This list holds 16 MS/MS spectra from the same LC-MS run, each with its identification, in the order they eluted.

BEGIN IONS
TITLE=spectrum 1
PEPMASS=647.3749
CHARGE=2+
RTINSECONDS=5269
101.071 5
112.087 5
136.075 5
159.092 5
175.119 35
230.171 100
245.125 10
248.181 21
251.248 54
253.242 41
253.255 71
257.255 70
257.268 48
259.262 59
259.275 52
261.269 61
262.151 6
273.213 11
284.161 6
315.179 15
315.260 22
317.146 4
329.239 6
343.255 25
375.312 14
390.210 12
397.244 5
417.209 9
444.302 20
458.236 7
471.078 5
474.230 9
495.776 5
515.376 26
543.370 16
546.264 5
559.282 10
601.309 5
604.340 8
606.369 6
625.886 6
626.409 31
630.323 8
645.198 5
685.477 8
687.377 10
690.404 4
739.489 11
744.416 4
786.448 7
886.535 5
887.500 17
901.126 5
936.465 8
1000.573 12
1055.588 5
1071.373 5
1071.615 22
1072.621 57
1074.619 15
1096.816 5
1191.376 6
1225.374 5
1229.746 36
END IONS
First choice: (+229.16)-LTVM(+15.99)ITQSR
Conf.: very high, 99%
Close rivals: none
Measured neutral mass: 1292.735 Da
Peak annotations:
  101.07 Imm-Q
  112.09 Imm-R-NH3
  175.12 y1
  230.17 cleaved tag
  245.13 y2-NH3
  262.15 y2
  315.26 a1
  343.26 b1
  390.21 y3
  417.21 y7-NH3++
  444.30 b2
  474.23 y4-NH3
  515.38 a3
  543.37 b3
  604.34 y5
  626.41 b4-CH4SO
  687.38 y6-CH4SO
  690.40 b4
  739.49 b5-CH4SO
  786.45 y7-CH4SO
  886.54 b6-H2O
  887.50 y8-CH4SO

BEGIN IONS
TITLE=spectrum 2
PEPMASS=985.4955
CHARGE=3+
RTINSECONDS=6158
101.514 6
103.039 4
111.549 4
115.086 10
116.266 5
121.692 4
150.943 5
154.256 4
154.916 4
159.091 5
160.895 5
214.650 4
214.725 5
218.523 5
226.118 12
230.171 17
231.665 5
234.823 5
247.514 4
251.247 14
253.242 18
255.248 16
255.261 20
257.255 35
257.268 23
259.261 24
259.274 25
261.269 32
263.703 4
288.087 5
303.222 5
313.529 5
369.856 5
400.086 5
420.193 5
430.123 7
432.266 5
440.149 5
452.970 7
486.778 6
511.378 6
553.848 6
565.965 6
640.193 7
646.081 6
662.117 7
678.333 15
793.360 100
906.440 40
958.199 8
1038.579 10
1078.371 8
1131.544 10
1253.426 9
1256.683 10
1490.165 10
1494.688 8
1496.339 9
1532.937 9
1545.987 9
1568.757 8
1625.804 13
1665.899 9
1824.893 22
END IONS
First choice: (+229.16)-TTMDDLPQPTGSWQEGYQAK(+229.16)SR
Conf.: high, 90%
Close rivals: none
Measured neutral mass: 2953.465 Da
Peak annotations:
  159.09 Imm-W
  230.17 cleaved tag
  303.22 a1
  432.27 b2
  678.33 b4
  793.36 b5
  906.44 b6
  1038.58 y7
  1131.54 b8
  1625.80 y12

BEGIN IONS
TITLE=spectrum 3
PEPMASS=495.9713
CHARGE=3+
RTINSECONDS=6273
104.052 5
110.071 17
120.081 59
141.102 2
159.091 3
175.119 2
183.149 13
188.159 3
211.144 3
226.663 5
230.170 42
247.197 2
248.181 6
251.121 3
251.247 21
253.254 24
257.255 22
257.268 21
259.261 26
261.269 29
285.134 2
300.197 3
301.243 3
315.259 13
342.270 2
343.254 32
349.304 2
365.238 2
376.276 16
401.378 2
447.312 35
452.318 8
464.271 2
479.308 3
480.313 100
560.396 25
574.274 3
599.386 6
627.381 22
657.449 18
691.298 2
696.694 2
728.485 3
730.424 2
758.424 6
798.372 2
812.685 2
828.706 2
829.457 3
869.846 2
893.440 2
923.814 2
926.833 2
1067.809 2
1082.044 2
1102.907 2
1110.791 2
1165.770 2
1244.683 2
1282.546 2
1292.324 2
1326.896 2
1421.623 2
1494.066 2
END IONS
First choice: (+229.16)-IHFMAPLAK(+229.16)
Conf.: very high, 99%
Close rivals: none
Measured neutral mass: 1484.892 Da
Peak annotations:
  104.05 Imm-M
  110.07 Imm-H
  120.08 Imm-F
  183.15 int PL-CO
  211.14 int PL
  230.17 cleaved tag
  285.13 int HF
  315.26 a1
  343.25 b1
  376.28 y1
  447.31 y2
  452.32 a2
  480.31 b2
  560.40 y3
  599.39 a3
  627.38 b3
  657.45 y4
  728.49 y5
  730.42 a4
  758.42 b4
  829.46 b5

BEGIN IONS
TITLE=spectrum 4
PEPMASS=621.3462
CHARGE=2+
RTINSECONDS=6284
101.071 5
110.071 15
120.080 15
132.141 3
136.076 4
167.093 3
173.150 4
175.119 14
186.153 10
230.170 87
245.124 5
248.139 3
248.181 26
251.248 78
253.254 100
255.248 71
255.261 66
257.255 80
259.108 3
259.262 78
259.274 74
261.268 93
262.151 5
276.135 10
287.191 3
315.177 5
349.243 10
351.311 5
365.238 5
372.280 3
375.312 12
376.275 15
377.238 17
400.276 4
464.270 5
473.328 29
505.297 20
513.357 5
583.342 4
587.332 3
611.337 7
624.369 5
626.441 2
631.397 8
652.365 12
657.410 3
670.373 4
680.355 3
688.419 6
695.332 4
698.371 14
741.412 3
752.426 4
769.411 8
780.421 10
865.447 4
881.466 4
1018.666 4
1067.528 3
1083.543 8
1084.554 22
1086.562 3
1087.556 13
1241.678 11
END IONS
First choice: (+229.16)-FQFQTVSR
Conf.: high, 90%
Close rivals: none
Measured neutral mass: 1240.678 Da
Peak annotations:
  101.07 Imm-Q
  120.08 Imm-F
  175.12 y1
  230.17 cleaved tag
  245.12 y2-NH3
  262.15 y2
  349.24 a1
  377.24 b1
  505.30 b2
  624.37 a3
  652.37 b3
  752.43 a4
  780.42 b4
  865.45 y7
  881.47 b5
  1241.68 parent
Apparently also in the isolation window: (+229.16)-FSFSAPK(+229.16), 2+, precursor 621.37. Ions: y1 376.28, b2 464.27, y2 473.33, b3 611.34, y4 631.40, b4 698.37, b5 769.41

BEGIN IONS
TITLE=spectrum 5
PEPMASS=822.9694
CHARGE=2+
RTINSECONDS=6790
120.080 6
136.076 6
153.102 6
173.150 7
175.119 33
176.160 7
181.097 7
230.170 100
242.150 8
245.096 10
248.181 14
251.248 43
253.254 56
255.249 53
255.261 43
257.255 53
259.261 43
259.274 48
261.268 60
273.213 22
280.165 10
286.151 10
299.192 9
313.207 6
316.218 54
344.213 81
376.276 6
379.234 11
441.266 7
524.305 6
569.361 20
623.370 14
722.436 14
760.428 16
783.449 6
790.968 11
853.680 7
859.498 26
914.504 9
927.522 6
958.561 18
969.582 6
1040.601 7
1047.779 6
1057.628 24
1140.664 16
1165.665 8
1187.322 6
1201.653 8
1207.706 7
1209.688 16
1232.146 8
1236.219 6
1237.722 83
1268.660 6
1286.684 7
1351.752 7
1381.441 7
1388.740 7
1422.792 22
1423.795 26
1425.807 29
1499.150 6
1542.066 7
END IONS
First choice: (+229.16)-NPM(+15.99)VVVGSSILQR
Conf.: very high, 99%
Close rivals: none
Measured neutral mass: 1643.924 Da
Peak annotations:
  175.12 y1
  230.17 cleaved tag
  286.15 y2-NH3
  316.22 a1
  344.21 b1
  441.27 b2
  524.31 b3-CH4SO
  623.37 b4-CH4SO
  722.44 b5-CH4SO
  760.43 y7
  790.97 parent-CH4SO++
  859.50 y8
  958.56 y9
  1040.60 y10-NH3
  1057.63 y10
  1237.72 y12-CH4SO

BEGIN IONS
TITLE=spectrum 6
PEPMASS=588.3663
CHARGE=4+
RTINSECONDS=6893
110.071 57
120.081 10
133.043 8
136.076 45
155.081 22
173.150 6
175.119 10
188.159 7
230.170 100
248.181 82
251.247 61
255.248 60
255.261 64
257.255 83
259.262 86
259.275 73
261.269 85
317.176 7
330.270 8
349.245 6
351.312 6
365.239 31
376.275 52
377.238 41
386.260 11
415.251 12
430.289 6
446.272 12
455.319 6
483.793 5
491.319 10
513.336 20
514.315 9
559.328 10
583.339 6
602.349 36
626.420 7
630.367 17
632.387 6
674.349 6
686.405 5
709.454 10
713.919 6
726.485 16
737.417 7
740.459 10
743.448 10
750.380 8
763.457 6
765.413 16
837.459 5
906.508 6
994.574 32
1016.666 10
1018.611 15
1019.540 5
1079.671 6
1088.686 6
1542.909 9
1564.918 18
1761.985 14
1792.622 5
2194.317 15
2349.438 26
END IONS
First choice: (+229.16)-TVEALYK(+229.16)YVVPK(+229.16)PR
Conf.: high, 90%
Close rivals: none
Measured neutral mass: 2349.436 Da
Peak annotations:
  136.08 Imm-Y
  175.12 y1
  230.17 cleaved tag
  430.29 b2
  559.33 b3
  630.37 b4
  632.39 b7++
  709.45 y4-NH3
  713.92 b8++
  726.49 y4
  743.45 b5
  763.46 b9++
  906.51 b6
  1079.67 b13-H2O++
  1088.69 b13++

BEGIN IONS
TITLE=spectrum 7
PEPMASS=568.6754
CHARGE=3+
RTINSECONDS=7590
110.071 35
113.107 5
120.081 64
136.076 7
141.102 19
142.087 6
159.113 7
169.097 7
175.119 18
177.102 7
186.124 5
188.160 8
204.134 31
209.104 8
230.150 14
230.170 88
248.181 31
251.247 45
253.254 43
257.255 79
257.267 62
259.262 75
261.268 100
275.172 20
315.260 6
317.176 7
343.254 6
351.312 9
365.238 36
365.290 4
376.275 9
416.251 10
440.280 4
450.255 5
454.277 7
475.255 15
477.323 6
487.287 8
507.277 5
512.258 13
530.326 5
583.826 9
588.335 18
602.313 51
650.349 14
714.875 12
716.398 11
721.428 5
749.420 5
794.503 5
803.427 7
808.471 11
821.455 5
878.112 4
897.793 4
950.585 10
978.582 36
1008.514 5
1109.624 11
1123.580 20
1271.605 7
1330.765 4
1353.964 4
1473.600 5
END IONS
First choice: (+229.16)-MNIQSPILTTK(+229.16)
Conf.: high, 90%
Close rivals: none
Measured neutral mass: 1703.004 Da
Peak annotations:
  230.17 cleaved tag
  376.28 y1
  475.26 b2
  477.32 y2
  588.34 b3
  716.40 b4
  803.43 b5
  1109.62 b8-NH3

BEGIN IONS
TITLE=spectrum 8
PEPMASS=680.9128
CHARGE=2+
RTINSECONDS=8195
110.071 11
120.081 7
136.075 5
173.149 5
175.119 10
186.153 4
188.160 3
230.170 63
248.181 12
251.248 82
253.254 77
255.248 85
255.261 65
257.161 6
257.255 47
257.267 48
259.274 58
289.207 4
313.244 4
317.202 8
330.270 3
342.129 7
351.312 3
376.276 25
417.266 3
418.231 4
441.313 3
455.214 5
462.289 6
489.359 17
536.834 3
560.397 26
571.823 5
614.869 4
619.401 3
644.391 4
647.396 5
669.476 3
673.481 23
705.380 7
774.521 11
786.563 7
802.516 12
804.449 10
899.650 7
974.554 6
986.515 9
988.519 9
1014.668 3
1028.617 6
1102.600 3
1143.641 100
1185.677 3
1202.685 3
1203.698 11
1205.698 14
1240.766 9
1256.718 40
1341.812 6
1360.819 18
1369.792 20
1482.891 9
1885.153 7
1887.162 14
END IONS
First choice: (+229.16)-GMVSTVIGIVR
Conf.: high, 90%
Close rivals: none
Measured neutral mass: 1359.811 Da
Peak annotations:
  175.12 y1
  230.17 cleaved tag
  257.16 y2-NH3
  418.23 b2
  705.38 b5
  804.45 b6
  974.55 b8
  1360.82 parent
Apparently also in the isolation window: (+229.16)-SQK(+229.16)PEDLILALK(+229.16), 3+, precursor 681.43. Ions: y1 376.28, y2 489.36, y3 560.40, y4 673.48, y5 786.56, b3 802.52, y6 899.65, b5 1028.62, b6 1143.64, y9 1240.77, b7 1256.72, b9 1482.89

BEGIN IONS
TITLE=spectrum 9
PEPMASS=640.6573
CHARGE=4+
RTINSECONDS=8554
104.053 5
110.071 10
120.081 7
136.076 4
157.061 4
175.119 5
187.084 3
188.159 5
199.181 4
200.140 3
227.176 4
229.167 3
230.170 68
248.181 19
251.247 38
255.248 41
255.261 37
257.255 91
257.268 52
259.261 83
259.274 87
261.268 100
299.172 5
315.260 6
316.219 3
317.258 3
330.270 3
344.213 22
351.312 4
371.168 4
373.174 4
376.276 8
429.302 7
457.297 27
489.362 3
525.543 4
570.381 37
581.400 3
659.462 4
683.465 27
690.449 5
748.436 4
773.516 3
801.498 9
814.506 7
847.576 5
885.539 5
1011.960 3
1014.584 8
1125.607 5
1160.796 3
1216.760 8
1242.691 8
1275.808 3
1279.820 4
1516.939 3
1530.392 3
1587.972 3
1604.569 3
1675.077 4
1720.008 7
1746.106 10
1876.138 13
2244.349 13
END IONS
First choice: (+229.16)-NLLLMAEIDK(+229.16)LNK(+229.16)K(+229.16)
Conf.: very high, 99%
Close rivals: none
Measured neutral mass: 2558.600 Da
Peak annotations:
  104.05 Imm-M
  230.17 cleaved tag
  316.22 a1
  344.21 b1
  376.28 y1
  429.30 a2
  457.30 b2
  570.38 b3
  659.46 y5++
  683.47 b4
  773.52 y7++
  814.51 b5
  847.58 y3
  885.54 b6
  1014.58 b7
  1242.69 b9
  1675.08 y8
  1746.11 y9

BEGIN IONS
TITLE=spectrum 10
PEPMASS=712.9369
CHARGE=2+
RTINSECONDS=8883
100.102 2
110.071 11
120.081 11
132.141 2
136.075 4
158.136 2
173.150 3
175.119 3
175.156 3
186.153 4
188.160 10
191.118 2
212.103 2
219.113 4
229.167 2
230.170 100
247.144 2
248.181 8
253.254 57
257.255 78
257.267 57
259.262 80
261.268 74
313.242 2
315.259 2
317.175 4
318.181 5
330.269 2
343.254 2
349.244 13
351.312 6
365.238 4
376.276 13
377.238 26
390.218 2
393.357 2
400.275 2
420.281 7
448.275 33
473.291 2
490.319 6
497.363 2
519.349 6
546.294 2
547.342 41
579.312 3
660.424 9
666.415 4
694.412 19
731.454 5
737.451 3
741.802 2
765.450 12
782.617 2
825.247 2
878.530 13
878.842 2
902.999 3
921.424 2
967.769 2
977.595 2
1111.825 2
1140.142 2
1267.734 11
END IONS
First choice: (+229.16)-FAVFALGNK(+229.16)
Conf.: very high, 99%
Close rivals: none
Measured neutral mass: 1423.859 Da
Peak annotations:
  120.08 Imm-F
  230.17 cleaved tag
  318.18 int AVF
  349.24 a1
  376.28 y1
  377.24 b1
  420.28 a2
  448.28 b2
  473.29 y2-NH3
  490.32 y2
  519.35 a3
  547.34 b3
  660.42 y4
  666.42 a4
  694.41 b4
  731.45 y5
  737.45 a5
  765.45 b5
  878.53 b6
  977.60 y7

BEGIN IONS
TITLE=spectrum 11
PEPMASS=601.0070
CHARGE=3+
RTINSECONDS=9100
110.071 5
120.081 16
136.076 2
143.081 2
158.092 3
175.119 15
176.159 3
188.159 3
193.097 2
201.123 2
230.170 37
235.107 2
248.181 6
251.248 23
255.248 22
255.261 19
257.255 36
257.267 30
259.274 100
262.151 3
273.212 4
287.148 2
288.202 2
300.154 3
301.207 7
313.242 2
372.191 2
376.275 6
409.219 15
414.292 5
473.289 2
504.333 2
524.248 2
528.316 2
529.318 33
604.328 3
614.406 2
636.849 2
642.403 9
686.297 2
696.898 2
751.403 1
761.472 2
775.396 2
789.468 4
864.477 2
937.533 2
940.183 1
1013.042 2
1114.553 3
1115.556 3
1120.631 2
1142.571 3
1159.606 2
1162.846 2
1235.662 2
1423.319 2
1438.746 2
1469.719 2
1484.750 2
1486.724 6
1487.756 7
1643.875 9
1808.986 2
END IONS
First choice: (+229.16)-ALDIFMK(+229.16)DFSR
Conf.: very high, 99%
Close rivals: none
Measured neutral mass: 1799.999 Da
Peak annotations:
  120.08 Imm-F
  158.09 y1-NH3
  175.12 y1
  230.17 cleaved tag
  262.15 y2
  273.21 a1
  301.21 b1
  409.22 y3
  414.29 b2
  524.25 y4
  529.32 b3
  604.33 int MK(+229.16)D
  614.41 a4
  636.85 y8++
  642.40 b4
  696.90 b8++
  751.40 int FMK(+229.16)D
  761.47 a5
  789.47 b5
  864.48 y5-NH3
  1142.57 y7-NH3
  1159.61 y7

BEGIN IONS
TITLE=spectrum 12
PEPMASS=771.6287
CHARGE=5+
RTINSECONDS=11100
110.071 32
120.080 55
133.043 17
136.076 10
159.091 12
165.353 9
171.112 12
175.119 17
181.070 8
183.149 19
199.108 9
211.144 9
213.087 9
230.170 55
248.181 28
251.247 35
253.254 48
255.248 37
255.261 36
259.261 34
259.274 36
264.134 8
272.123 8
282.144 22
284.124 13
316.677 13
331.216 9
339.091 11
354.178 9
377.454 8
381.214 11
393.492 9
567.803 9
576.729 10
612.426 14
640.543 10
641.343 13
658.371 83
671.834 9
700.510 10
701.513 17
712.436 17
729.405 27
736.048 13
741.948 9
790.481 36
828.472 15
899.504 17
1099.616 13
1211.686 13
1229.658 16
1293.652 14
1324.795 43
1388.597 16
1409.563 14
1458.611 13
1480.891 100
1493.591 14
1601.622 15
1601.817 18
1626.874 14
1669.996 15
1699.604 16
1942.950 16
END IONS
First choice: (+229.16)-LK(+229.16)PPFPADVGVFGC(+57.02)PTTVANVETVAVAPIIC(+57.02)R
Conf.: high, 90%
Close rivals: none
Measured neutral mass: 3853.107 Da
Peak annotations:
  120.08 Imm-F
  133.04 Imm-C(cam)
  175.12 y1
  230.17 cleaved tag
  272.12 int DVG
  284.12 int PAD
  641.34 y5-NH3
  658.37 y5
  700.51 b2
  712.44 b9++
  729.41 y6
  790.48 b11++
  828.47 y7
  899.50 y8
  1099.62 y10
  1324.80 b8
  1480.89 b10

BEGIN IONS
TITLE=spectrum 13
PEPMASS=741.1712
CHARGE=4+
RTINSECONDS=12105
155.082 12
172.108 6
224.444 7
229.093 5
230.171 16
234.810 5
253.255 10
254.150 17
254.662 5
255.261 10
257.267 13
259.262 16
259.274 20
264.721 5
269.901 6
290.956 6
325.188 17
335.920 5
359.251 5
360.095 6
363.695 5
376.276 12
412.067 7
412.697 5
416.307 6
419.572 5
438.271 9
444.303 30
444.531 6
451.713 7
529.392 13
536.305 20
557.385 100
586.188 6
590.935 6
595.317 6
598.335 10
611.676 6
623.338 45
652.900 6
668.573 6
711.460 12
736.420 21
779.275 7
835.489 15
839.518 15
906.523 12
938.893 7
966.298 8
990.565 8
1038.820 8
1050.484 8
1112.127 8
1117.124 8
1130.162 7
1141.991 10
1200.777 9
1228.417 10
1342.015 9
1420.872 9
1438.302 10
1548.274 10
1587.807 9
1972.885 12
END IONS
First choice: (+229.16)-TLIPGQGNNAYIFPGVALAVISC(+57.02)K(+229.16)
Conf.: high, 90%
Close rivals: none
Measured neutral mass: 2960.656 Da
Peak annotations:
  155.08 int PG
  229.09 int NN
  230.17 cleaved tag
  254.15 int PGV
  325.19 int PGVA
  359.25 y1-NH3
  376.28 y1
  416.31 a2
  438.27 int PGVAL
  444.30 b2
  529.39 a3
  536.31 y2
  557.39 b3
  623.34 y3
  711.46 b5
  736.42 y4
  835.49 y5
  839.52 b6
  906.52 y6

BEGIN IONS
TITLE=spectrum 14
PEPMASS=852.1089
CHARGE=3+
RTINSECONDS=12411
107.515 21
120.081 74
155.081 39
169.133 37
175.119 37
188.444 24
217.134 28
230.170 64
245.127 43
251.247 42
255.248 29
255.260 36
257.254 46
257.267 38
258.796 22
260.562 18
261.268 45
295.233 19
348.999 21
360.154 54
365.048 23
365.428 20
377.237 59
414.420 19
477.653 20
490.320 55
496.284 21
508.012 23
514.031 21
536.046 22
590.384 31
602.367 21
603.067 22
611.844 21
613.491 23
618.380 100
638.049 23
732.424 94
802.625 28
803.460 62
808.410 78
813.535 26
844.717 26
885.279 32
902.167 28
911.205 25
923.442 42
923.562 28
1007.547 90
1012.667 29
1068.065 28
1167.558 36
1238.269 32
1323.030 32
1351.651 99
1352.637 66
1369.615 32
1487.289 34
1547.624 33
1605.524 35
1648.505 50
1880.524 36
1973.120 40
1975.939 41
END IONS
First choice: (+229.16)-FLQNAFGPVPSPFDC(+57.02)FLVNR
Conf.: very high, 99%
Close rivals: none
Measured neutral mass: 2553.305 Da
Peak annotations:
  120.08 Imm-F
  175.12 y1
  230.17 cleaved tag
  360.15 int PFD
  377.24 b1
  490.32 b2
  590.38 a3
  618.38 b3
  732.42 b4
  803.46 b5
  808.41 y6
  923.44 y7
  1007.55 b7
  1167.56 y9
  1351.65 y11

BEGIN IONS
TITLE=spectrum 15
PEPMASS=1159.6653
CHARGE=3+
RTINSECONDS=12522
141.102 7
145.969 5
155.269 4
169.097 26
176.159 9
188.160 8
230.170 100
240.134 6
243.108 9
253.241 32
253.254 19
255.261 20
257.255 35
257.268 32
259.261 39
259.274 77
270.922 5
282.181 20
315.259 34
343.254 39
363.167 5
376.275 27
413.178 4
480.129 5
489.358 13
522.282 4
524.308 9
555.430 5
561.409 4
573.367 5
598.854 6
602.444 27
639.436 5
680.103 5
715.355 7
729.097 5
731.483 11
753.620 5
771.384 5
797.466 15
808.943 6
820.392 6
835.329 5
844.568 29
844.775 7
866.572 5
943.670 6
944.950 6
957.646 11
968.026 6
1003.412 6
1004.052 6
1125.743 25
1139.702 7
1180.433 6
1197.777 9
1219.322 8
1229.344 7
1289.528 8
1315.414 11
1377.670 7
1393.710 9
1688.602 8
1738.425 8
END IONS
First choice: (+229.16)-LPGGLK(+229.16)DQC(+57.02)TSFINQYAPAILELLK(+229.16)
Conf.: high, 90%
Close rivals: none
Measured neutral mass: 3475.974 Da
Peak annotations:
  230.17 cleaved tag
  240.13 int APA
  282.18 int PAI
  315.26 a1
  343.25 b1
  363.17 int QYA
  376.28 y1
  489.36 y2
  524.31 int PAILE
  602.44 y3
  731.48 y4
  797.47 int PGGLK(+229.16)D
  844.57 y5
  957.65 y6
  1125.74 y8
  1139.70 b7

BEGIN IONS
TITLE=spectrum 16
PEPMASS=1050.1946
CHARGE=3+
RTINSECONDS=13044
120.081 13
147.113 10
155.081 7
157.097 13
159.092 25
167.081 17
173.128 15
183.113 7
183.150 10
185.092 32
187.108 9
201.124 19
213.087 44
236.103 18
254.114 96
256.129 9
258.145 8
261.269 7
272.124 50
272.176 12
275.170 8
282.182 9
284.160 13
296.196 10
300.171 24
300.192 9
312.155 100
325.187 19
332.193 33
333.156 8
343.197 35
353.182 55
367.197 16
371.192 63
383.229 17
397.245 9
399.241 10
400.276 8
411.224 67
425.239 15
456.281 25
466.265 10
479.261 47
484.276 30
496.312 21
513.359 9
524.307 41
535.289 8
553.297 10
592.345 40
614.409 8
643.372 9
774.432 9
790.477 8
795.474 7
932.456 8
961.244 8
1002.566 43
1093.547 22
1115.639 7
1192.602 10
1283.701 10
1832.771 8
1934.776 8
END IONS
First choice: (+229.16)-AVLTC(+57.02)FGDVVTPGFFTQFPTAEDIMR
Conf.: high, 90%
Close rivals: none
Measured neutral mass: 3147.562 Da
Peak annotations:
  120.08 Imm-F
  400.28 b2
  513.36 b3
  614.41 b4
  774.43 b5
  932.46 y8
  1093.55 b8
  1192.60 b9

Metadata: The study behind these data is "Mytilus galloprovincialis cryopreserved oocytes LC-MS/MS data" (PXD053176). The biological source of the sample is Mytilus galloprovincialis. Experimental condition: material: oocytes; multiplexed conditions: seawater control, DMSO 1.5 M, ethylene glycol 1.5 M, each cryoprotectant with flash freezing or monitored slow freezing; fraction: 8. Protease: trypsin. MS/MS acquired on LTQ Orbitrap Elite.